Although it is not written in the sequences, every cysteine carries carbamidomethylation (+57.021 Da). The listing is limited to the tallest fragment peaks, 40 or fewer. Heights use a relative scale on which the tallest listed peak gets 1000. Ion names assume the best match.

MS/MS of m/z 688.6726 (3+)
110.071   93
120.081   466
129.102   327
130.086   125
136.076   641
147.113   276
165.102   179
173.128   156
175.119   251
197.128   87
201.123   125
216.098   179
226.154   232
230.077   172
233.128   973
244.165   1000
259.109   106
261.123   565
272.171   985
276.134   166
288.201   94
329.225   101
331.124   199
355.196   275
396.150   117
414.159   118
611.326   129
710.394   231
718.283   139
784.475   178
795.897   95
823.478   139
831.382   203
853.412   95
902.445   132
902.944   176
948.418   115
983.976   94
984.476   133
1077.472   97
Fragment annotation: y_1 = 147.113, y_2 = 244.165, y_16²⁺ = 902.445, y_17²⁺ = 983.976, b_2 = 261.123, y_1-H2O = 129.102, y_1-NH3 = 130.086, y_2-H2O = 226.154, y_3-H2O = 355.196, a_2 = 233.128, immonium Y = 136.076, y_16²⁺ M+1 = 902.944, y_17²⁺ M+1 = 984.476
Interpretation: PYVDEEGGRLNNYAIEPK - 60%
Another precursor seems to contribute: RPGTAQVIYEDDDSVEIR, charge 3, m/z 688.34; its peaks: y_1 = 175.119, y_2 = 288.201, b_6 = 611.326, b_7 = 710.394, b_8 = 823.478, y_9 = 1077.472

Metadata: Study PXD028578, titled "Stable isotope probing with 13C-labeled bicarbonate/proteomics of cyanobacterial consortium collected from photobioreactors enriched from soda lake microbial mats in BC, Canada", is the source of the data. Sample details: organism: cyanobacterial consortium (Candidatus Phormidium alkaliphilum with heterotrophic bacteria); material: cell pellet; treatment: 13C-bicarbonate (2% 13C); setting: stirred photobioreactor, 16:8 h light:dark. Enzyme used for proteolysis: trypsin. The peptide ions were fragmented by HCD; the mass spectrometer was Q Exactive.